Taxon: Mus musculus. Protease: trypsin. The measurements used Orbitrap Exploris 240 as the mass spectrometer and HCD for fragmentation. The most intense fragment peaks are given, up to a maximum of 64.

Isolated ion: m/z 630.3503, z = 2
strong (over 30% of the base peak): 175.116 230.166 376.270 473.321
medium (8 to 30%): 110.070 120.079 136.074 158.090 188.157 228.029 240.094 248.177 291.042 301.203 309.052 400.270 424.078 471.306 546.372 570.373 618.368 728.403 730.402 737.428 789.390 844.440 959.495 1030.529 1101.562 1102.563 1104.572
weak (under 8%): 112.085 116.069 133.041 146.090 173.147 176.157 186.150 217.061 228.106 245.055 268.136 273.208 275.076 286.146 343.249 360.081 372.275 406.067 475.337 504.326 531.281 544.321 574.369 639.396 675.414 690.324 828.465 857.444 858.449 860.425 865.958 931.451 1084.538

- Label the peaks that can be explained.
  * 175.116 = y1 +R
* 690.324 = y5
* 789.390 = y6 +V
* 860.425 = y7 +A
* 959.495 = y8 +V
* 301.203 = b1 +[+229.1629]-A
* 400.270 = b2 +V
* 471.306 = b3 +A
* 570.373 = b4 +V
* 730.402 = b5 +C[+57.0215]
* 844.440 = b6 +N
* 158.090 = y1-NH3
* 286.146 = y2-NH3
* 273.208 = a1
* 372.275 = a2
* 112.085 = imm. R-NH3
* 133.041 = imm. C(cam)
* 230.166 = tag ion

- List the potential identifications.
  [+229.1629]-AVAVC[+57.0215]NLQR
Confidence: 0.99

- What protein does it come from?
  Leishmanolysin-like peptidase (Lmln, Q8BMN4), residues 463 to 471.

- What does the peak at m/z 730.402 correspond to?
  The signal at m/z 730.402 corresponds to b5, namely the first 5 residues (AVAVC), charge 1+.